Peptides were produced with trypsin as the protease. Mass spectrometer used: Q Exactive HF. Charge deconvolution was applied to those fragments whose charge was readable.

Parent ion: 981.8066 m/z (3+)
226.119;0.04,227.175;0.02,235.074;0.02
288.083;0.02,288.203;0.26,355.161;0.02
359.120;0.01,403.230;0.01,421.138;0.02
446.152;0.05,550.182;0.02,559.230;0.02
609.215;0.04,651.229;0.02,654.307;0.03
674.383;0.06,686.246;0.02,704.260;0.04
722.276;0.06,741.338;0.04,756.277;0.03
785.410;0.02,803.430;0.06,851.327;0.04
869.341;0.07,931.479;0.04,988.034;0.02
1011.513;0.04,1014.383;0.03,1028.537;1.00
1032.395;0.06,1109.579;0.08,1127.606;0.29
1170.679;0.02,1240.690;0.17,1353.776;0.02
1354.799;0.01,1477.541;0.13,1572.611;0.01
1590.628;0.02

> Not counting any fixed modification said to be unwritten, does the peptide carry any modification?
Yes. To be listed: oxidation on M2.

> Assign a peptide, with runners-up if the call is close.
SM[+15.9949]ADETAFYSADGDLLIVPQEGTLDIR (0.99)

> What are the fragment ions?
y(2)	288.203
y(3)	403.230
y(6)	674.383
y(7)	803.430
y(8)	931.479
y(9)	1028.537
y(10)	1127.606
y(11)	1240.690
y(12)	1353.776
b(2)	235.074
b(4)	421.138
b(5)	550.182
b(6)	651.229
b(8)	869.341
b(9)	1032.395
b(14)	1477.541
b(15)	1590.628
y(7)-18	785.410
y(9)-17	1011.513
b(7)-18	704.260
b(8)-18	851.327
b(9)-18	1014.383
b(15)-18	1572.611
int(PQ)	226.119
int(LL)	227.175
int(DGD)	288.083
int(PQE)	355.161
int(ADGD)	359.120